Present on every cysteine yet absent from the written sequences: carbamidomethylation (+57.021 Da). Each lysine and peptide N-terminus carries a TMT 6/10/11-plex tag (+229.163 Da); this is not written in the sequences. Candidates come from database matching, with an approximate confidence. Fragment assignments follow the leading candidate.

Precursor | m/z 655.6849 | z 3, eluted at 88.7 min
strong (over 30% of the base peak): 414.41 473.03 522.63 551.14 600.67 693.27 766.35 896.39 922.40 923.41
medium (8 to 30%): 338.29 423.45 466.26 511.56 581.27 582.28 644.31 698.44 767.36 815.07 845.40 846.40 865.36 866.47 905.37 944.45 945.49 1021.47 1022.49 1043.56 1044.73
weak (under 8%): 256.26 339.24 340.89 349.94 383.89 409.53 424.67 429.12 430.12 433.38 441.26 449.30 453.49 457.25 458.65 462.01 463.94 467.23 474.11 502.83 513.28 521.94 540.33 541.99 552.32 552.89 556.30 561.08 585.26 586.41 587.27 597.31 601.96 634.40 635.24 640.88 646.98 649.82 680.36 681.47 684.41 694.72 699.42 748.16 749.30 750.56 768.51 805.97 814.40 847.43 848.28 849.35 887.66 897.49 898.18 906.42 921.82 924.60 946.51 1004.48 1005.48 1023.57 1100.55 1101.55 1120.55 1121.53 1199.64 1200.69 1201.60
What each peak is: 338.29 is y(2) | 466.26 is y(3) | 581.27 is y(4) | 766.35 is y(6) | 865.36 is y(7) | 922.40 is y(8) | 1021.47 is y(9) | 511.56 is y(9)^2 | 1120.55 is y(10) | 540.33 is b(4) | 698.44 is b(6) | 845.40 is b(7) | 423.45 is b(7)^2 | 944.45 is b(8) | 473.03 is b(8)^2 | 1043.56 is b(9) | 522.63 is b(9)^2 | 1100.55 is b(10) | 551.14 is b(10)^2 | 1199.64 is b(11) | 600.67 is b(11)^2 | 693.27 is b(13)^2 | 750.56 is b(14)^2 | 814.40 is b(15)^2 | 896.39 is b(16)^2 | 635.24 is y(5)-17 | 749.30 is y(6)-17 | 905.37 is y(8)-17 | 1004.48 is y(9)-17 | 680.36 is b(6)-18 | 467.23 is y(3) M+1 | 582.28 is y(4) M+1 | 681.47 is b(6)-18 M+1 | 699.42 is b(6) M+1 | 767.36 is y(6) M+1 | 866.47 is y(7) M+1 | 906.42 is y(8)-17 M+1 | 923.41 is y(8) M+1 | 945.49 is b(8) M+1 | 1005.48 is y(9)-17 M+1 | 1022.49 is y(9) M+1 | 1101.55 is b(10) M+1
Call: GPGVGTFVVGVNADQYR
ID confidence: very high
Molecular formula: C85[13C]4H138N23[15N]O26 | Monoisotopic mass: 1964.0319 Da | Precursor error: +0.5 ppm | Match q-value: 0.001 | Neutral mass: 1964.033 Da | Stretches of unproven order: G1-V4, G5-T6, N12-A13

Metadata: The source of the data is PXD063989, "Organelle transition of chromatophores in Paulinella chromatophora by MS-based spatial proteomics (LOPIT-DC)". This one is from Paulinella chromatophora. Recorded for this sample: material: cells; channels: 10 differential centrifugation fractions plus whole cell lysate. Protein digestion was performed with trypsin. Mass spectrometer: Orbitrap Fusion Lumos. Fragmentation method: CID. The fragment scans are low resolution (about ±0.5 m/z).